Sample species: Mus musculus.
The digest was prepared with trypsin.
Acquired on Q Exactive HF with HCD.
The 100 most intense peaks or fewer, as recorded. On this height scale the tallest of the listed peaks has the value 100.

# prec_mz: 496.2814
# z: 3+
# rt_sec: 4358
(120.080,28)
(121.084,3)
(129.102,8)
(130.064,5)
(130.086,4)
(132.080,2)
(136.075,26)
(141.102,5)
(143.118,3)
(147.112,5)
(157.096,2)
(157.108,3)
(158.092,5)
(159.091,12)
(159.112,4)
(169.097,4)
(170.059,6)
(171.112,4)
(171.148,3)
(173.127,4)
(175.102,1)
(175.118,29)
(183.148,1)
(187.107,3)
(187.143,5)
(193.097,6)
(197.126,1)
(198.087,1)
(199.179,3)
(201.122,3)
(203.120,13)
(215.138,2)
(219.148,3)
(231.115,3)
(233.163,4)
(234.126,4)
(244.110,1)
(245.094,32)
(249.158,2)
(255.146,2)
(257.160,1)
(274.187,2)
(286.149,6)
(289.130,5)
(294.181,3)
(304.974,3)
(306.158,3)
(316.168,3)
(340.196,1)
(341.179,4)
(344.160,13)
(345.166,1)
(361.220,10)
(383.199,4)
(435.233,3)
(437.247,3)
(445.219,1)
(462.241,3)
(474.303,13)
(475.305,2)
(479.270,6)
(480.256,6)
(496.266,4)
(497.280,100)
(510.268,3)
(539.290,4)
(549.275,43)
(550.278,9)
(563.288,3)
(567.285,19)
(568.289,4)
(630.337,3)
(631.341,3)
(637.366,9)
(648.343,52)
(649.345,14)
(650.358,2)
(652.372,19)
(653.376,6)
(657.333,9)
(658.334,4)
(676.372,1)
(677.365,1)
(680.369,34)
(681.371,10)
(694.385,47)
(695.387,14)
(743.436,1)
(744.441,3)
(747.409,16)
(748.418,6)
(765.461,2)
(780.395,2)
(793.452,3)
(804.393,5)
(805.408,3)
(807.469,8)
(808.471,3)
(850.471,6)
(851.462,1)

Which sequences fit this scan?
REPPSLLGYLSVR (firm, 99%)

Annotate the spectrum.
y1 at 175.118 | y2 at 274.187 | y3 at 361.220 | y4 at 474.303 | y5 at 637.366 | y6 at 694.385 | y7 at 807.469 | b2 at 286.149 | b3 at 383.199 | b4 at 480.256 | b5 at 567.285 | b6 at 680.369 | b7 at 793.452 | b8 at 850.471 | y1-H2O at 157.108 | y1-NH3 at 158.092 | y2-NH3 at 257.160 | y6-H2O at 676.372 | y6-NH3 at 677.365 | b4-H2O at 462.241 | b5-H2O at 549.275 | b12-NH3++ at 648.343 | a5 at 539.290 | a6 at 652.372 | a7 at 765.461 | LG-CO internal at 143.118 | SV-CO internal at 159.112 | SV-H2O internal at 169.097 | LG internal at 171.112 | SL-CO internal at 173.127 | SV internal at 187.107 | SL internal at 201.122 | PSLLGY internal at 631.341 | immonium Y at 136.075 | y4 isotope at 475.305 | b5-H2O isotope at 550.278 | b5 isotope at 568.289 | a6 isotope at 653.376 | b6 isotope at 681.371 | y6 isotope at 695.387 | y7 isotope at 808.471